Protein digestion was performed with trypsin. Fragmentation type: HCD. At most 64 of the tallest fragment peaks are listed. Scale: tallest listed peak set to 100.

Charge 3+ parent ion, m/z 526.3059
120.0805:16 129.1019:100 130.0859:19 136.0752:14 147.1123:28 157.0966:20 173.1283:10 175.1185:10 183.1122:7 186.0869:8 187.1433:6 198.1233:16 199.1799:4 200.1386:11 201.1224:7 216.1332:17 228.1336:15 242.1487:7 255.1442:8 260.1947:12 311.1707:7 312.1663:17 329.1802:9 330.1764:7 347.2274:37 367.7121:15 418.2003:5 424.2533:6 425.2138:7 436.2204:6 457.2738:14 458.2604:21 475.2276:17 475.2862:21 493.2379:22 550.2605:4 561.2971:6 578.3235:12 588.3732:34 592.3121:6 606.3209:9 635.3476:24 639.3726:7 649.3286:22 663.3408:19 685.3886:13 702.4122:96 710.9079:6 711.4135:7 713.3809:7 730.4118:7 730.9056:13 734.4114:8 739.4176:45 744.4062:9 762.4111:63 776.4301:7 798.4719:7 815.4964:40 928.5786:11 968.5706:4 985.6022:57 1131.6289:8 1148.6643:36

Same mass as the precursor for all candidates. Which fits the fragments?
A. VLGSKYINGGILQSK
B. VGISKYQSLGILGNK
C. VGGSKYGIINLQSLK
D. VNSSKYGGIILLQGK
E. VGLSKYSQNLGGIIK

C
A count of matched b and y ions gives 5 for A, 6 for B, 16 for C, 2 for D and 6 for E.

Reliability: 99%
What each peak is: 129.1019 -> a2; 702.4122 -> y6; 762.4111 -> b8; 985.6022 -> y9; 739.4176 -> y14++; 815.4964 -> y7; 347.2274 -> y3; 1148.6643 -> y10; 588.3732 -> y5; 147.1123 -> y1; 649.3286 -> b7; 475.2862 -> y4; 458.2604 -> y4-NH3; 157.0966 -> b2; 130.0859 -> y1-NH3; 216.1332 -> int. SK; 198.1233 -> int. SK-H2O; 228.1336 -> int. IN; 457.2738 -> y4-H2O; 136.0752 -> imm Y; 685.3886 -> y6-NH3; 730.9056 -> y14-NH3++; 260.1947 -> y2; 928.5786 -> y8; 200.1386 -> int. IN-CO; 173.1283 -> int. SL-CO; 744.4062 -> b8-H2O; 329.1802 -> int. LQS; 1131.6289 -> y10-NH3; 711.4135 -> y13++ M+1; 730.4118 -> y14-H2O++; 330.1764 -> int. GGSK; 311.1707 -> int. LQS-H2O; 798.4719 -> y7-NH3; 201.1224 -> int. SL; 242.1487 -> int. LQ; 183.1122 -> int. SL-H2O; 710.9079 -> y13++; 592.3121 -> b6; 436.2204 -> int. GSKY; 968.5706 -> y9-NH3